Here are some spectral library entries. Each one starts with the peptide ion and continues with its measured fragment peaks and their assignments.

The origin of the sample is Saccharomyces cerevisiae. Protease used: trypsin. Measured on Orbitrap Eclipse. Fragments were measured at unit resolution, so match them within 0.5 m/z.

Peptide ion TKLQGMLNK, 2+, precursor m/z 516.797
mz 230.1, rel 0.169, ion b2
mz 256.2, rel 0.115
mz 258.1, rel 0.205
mz 325.2, rel 0.080, ion b3-H2O
mz 343.2, rel 0.156, ion b3
mz 387.3, rel 0.145
mz 391.2, rel 0.126
mz 405.8, rel 0.370
mz 406.2, rel 0.116
mz 415.2, rel 0.093
mz 434.2, rel 0.199
mz 434.7, rel 0.147
mz 498.2, rel 0.378
mz 498.7, rel 0.621
mz 499.4, rel 0.882
mz 507.2, rel 0.536
mz 507.7, rel 0.574, ion prec-H2O²⁺
mz 508.3, rel 0.762
mz 510.6, rel 0.352
mz 554.3, rel 0.377
mz 562.3, rel 0.266, ion y5
mz 580.3, rel 0.127
mz 639.2, rel 0.078
mz 644.8, rel 0.104
mz 647.8, rel 0.132
mz 667.9, rel 0.102
mz 673.3, rel 0.102
mz 682.4, rel 0.164
mz 683.3, rel 0.119
mz 690.4, rel 0.345, ion y6
mz 691.3, rel 0.132, ion y6 isotope
mz 740.3, rel 0.391
mz 742.4, rel 0.117
mz 772.5, rel 0.096, ion b7
mz 792.5, rel 0.088
mz 803.5, rel 1.000, ion y7
mz 804.5, rel 0.446, ion y7 isotope
mz 886.5, rel 0.143, ion b8
mz 887.5, rel 0.178
mz 904.5, rel 0.091
Certainty: almost certain, 99%